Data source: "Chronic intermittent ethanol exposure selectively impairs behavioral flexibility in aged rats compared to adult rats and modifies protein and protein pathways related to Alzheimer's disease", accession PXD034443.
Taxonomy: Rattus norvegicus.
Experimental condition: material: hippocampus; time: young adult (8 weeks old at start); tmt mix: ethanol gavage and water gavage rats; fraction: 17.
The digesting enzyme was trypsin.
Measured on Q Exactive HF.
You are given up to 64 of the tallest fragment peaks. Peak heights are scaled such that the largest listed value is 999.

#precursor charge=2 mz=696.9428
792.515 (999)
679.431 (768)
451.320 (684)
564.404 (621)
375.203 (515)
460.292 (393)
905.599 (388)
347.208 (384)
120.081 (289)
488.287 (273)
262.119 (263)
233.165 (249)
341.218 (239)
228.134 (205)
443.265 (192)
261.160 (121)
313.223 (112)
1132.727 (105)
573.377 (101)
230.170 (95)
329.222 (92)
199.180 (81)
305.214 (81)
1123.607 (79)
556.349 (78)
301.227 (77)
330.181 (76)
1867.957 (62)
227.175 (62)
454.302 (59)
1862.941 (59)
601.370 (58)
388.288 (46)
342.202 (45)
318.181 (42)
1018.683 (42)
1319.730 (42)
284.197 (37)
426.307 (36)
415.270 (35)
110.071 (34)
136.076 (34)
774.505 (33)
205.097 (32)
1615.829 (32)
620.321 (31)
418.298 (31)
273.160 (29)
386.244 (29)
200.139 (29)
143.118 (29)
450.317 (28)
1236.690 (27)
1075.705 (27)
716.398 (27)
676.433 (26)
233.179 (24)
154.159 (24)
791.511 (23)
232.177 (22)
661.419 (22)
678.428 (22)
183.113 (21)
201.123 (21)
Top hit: IFGGLILDIK(+304.21), probability 0.50 or LFGGLILDIK(+304.21), probability 0.50
Measured neutral mass: 1391.871 Da
Peak identities, taking the likeliest candidate:
y1 451.32
y2 564.40
y3 679.43
y4 792.52
y5 905.60
y6 1018.68
y7 1075.71
y8 1132.73
b2 261.16
b3 318.18
b4 375.20
b5 488.29
b6 601.37
y3-H2O 661.42
y4-H2O 774.51
a2 233.17
a4 347.21
a5 460.29
a6 573.38
internal LI-CO 199.18
internal FG 205.10
internal LI 227.18
internal GGL 228.13
internal FGG 262.12
internal GLI 284.20
internal GGLI 341.22
internal ILD 342.20
F immonium 120.08
intact tag 305.21